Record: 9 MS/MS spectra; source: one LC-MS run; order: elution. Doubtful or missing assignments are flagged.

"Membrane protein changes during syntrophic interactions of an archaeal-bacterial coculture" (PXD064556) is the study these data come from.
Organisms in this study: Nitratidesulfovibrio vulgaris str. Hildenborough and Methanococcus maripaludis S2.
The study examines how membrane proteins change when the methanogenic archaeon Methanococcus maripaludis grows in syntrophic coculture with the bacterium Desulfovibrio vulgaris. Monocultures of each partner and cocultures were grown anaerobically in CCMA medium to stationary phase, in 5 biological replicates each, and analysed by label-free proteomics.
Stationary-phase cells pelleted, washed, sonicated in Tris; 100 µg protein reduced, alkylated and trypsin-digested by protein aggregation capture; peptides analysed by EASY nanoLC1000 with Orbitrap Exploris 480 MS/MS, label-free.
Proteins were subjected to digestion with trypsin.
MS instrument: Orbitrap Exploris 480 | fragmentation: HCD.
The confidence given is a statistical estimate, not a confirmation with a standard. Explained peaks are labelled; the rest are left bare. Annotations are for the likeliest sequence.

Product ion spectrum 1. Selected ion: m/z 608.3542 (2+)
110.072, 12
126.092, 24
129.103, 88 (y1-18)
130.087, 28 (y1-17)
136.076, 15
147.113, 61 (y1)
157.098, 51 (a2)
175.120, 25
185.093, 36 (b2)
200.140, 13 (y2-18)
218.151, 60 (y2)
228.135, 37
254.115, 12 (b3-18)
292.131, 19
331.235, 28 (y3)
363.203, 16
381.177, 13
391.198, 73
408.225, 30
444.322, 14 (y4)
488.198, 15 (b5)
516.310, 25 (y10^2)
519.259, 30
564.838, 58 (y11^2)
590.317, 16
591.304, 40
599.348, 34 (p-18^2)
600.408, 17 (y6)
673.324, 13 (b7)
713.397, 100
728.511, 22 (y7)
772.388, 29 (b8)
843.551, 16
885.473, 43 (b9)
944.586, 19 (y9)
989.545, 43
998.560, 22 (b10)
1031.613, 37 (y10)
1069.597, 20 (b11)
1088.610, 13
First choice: SPSTDKGVILAK
Confidence: confident
Bonds covered: 10 of 11

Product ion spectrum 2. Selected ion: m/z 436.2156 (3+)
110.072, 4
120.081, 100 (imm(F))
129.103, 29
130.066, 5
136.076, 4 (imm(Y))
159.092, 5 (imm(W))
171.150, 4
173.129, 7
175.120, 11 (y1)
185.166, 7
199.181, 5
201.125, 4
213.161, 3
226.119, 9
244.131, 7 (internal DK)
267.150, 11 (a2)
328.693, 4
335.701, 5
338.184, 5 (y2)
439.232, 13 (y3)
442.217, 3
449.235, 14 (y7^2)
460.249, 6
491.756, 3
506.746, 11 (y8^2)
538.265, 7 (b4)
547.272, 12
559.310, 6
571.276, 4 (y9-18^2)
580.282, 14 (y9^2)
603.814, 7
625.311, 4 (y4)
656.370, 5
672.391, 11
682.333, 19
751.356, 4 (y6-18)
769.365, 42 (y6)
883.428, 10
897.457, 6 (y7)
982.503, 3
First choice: FFDKSGWTYR
Confidence: confident
Bonds covered: 8 of 9

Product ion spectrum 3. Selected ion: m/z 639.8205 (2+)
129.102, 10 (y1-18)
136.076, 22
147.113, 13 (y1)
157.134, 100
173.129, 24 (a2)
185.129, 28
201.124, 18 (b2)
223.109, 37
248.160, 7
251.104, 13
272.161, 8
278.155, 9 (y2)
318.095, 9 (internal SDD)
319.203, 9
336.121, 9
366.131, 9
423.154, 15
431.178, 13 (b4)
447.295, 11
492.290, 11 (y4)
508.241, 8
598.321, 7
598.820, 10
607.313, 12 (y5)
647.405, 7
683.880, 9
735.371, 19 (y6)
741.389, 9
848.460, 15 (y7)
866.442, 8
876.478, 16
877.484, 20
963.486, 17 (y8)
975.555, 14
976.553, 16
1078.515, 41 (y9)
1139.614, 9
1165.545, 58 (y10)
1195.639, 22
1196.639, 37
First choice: ISDDLQDTIMK
Confidence: confident
Bonds covered: 9 of 10
Looks chimeric with: AISYDGIGYVNDTVKATK [z=3] - b2 185.129, y2 248.160, b3 272.161, y4 447.295, y8 876.478, y9 975.555, y11 1195.639

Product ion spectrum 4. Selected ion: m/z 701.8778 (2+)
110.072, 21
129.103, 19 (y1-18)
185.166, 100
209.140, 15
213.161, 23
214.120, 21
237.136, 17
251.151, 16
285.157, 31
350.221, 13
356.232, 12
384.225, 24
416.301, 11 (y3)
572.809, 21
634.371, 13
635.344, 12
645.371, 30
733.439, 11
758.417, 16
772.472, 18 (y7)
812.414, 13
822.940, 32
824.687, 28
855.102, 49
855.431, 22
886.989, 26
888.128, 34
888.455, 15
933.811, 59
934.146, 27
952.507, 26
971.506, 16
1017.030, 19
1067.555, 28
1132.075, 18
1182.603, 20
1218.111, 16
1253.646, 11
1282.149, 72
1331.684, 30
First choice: GLMDDVAVADIRK
Confidence: tentative

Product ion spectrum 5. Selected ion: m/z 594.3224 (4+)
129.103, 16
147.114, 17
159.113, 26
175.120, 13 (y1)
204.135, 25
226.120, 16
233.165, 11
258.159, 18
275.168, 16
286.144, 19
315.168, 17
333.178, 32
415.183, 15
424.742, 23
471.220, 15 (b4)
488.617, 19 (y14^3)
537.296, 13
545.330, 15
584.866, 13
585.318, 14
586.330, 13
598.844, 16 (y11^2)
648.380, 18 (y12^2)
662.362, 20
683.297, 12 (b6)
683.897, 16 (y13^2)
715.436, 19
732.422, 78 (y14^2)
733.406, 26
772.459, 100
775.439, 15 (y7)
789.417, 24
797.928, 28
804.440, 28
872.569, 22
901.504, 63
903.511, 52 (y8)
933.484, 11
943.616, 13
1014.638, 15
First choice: QVENPDLDPAVVGHKIASSLER
Confidence: fairly confident
Bonds covered: 9 of 21

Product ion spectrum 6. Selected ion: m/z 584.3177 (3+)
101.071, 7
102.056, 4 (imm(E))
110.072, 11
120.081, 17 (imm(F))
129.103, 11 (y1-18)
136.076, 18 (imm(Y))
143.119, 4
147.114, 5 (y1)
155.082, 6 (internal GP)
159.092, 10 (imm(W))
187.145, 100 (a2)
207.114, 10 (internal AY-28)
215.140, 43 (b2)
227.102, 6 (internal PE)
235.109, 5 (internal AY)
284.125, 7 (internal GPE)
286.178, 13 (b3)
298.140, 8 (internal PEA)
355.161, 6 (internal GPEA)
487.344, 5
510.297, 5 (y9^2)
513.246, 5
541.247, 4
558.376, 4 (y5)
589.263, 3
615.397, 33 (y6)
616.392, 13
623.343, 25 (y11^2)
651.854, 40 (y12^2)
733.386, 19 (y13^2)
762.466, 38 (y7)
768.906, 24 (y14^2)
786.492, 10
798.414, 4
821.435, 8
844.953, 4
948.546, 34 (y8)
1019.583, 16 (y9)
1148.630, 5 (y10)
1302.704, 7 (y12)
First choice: TLAYGPEAWFGAALRK
Confidence: confident
Bonds covered: 11 of 15

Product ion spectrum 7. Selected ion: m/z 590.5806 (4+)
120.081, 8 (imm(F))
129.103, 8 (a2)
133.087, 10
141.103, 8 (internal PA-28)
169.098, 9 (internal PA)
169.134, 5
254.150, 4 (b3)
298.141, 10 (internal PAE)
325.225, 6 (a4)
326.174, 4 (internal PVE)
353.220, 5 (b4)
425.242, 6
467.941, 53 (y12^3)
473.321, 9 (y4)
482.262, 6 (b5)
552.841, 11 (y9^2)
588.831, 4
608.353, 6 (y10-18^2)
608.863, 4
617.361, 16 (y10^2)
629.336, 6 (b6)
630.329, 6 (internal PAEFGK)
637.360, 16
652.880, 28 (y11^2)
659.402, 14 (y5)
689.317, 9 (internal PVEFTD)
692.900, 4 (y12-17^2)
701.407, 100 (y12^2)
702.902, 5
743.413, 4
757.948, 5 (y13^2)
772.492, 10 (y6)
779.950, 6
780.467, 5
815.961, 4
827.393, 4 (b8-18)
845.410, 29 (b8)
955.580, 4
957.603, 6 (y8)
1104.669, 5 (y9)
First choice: VGPVEFTDIPAEFGKLWAVRK
Confidence: confident
Bonds covered: 13 of 20

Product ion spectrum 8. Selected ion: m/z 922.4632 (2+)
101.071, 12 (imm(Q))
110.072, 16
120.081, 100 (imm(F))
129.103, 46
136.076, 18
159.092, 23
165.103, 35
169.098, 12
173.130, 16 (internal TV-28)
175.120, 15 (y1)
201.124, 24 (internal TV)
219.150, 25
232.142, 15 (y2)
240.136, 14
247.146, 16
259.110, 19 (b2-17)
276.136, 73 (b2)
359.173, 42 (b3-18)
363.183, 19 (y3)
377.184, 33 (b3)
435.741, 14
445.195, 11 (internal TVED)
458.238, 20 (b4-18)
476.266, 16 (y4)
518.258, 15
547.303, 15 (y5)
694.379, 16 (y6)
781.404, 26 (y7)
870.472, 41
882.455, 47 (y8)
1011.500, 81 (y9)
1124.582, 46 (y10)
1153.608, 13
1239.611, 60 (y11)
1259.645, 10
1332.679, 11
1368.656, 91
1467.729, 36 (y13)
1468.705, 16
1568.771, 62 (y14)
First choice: FQTVEDIETSFALMGR
Confidence: fairly confident
Bonds covered: 13 of 15

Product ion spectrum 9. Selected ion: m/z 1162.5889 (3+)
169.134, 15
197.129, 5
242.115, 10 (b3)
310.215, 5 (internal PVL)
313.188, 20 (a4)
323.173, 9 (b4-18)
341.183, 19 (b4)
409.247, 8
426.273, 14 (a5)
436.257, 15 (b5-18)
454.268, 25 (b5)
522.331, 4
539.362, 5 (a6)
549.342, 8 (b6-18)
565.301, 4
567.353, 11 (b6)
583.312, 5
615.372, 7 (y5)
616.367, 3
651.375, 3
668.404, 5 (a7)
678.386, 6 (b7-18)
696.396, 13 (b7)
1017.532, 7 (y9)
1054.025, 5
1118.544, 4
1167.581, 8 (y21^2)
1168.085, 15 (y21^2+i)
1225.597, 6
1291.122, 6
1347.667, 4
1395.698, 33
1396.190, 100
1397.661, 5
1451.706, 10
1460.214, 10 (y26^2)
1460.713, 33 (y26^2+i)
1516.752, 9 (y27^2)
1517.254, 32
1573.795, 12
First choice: SGPVLLEPIMDVEVVTPDEYLGDVMGDLNGRR
Confidence: fairly confident
Bonds covered: 8 of 31